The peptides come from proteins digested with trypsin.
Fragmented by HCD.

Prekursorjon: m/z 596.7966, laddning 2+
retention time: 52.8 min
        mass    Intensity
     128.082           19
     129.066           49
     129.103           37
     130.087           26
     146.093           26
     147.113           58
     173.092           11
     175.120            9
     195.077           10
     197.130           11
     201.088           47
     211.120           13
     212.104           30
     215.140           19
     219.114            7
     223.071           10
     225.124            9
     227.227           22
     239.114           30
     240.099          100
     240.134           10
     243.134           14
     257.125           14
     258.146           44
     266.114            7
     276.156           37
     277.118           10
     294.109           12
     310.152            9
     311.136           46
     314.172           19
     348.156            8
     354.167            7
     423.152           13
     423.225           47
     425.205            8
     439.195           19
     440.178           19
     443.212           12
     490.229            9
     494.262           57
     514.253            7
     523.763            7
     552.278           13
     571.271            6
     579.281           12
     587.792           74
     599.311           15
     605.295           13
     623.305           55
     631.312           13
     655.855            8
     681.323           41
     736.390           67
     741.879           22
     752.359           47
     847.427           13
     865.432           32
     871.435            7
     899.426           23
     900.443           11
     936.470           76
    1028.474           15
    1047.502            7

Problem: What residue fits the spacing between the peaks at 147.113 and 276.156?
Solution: The two peaks differ by 129.043; this matches glutamate (E), residue mass 129.043.

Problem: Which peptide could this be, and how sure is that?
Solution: QQAELEAFEK
Probability correct: 0.99

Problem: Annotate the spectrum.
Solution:
* 129.10 = y1-18
* 130.09 = y1-17
* 147.11 = y1
* 173.09 = int AE-28
* 201.09 = int AE
* 215.14 = int EL-28
* 219.11 = int AF
* 225.12 = int EL-18
* 239.11 = b2-18
* 240.10 = b2-17
* 243.13 = int EL
* 257.13 = b2
* 258.15 = y2-18
* 276.16 = y2
* 277.12 = int FE
* 310.15 = b3-18
* 311.14 = b3-17
* 314.17 = int AEL
* 348.16 = int EAF
* 423.23 = y3
* 439.20 = b4-18
* 440.18 = b4-17
* 443.21 = int AELE
* 494.26 = y4
* 523.76 = y9-18^2+
* 552.28 = b5-18
* 587.79 = parent-18^2+
* 605.30 = y5-18
* 623.31 = y5
* 681.32 = b6-18
* 736.39 = y6
* 752.36 = b7-18
* 847.43 = y7-18
* 865.43 = y7
* 899.43 = b8-18
* 936.47 = y8
* 1028.47 = b9-18
* 1047.50 = y9-17

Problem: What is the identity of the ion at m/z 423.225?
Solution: The peak at m/z 423.225 comes from y3, that is, the last 3 residues (FEK), charge 1+.

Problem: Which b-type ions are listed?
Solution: b2.

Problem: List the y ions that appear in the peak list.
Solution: y1, y2, y3, y4, y5, y6, y7 and y8.